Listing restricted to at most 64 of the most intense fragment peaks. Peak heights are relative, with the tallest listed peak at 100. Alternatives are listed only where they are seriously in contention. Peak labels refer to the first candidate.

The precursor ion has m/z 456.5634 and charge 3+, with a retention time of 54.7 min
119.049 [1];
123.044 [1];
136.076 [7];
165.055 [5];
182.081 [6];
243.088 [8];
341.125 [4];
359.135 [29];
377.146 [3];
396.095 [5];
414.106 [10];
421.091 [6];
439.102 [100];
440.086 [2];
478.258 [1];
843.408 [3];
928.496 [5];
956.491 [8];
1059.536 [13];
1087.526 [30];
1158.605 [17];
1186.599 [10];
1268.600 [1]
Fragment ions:
182.08: y1 +Y
1268.60: y10
843.41: b7
956.49: b8 +L
1087.53: b9 +M
1186.60: b10 +V
928.50: a8
1059.54: a9
1158.61: a10
136.08: Y immonium
Candidate: VSDRDRNLMVY (firm, 99%)
Formula: C57H94N18O19S
Calculated monoisotopic mass: 1366.6663 Da
Precursor mass error: +1.5 ppm
Matched intensity: 36%
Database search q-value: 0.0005
Measured neutral mass: 1366.668 Da
Residues the ladder does not order: S2-N7

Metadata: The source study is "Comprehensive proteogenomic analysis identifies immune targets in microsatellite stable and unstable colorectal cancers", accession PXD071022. Sample source (organism): Homo sapiens. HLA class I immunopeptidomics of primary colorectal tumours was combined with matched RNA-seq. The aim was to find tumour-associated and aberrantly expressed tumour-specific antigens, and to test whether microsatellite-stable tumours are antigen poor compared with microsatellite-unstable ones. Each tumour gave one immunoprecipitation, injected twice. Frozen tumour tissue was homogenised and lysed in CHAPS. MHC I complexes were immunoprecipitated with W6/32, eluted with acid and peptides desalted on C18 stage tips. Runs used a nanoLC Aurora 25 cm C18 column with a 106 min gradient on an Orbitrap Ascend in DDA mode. Sample details: material: primary tumor tissue (rectum); clinical group: rectum adenocarcinoma; extract: HLA class I peptides (W6/32 immunoprecipitation). Proteolytic digestion was not part of the sample preparation. Mass spectrometer: Orbitrap Ascend.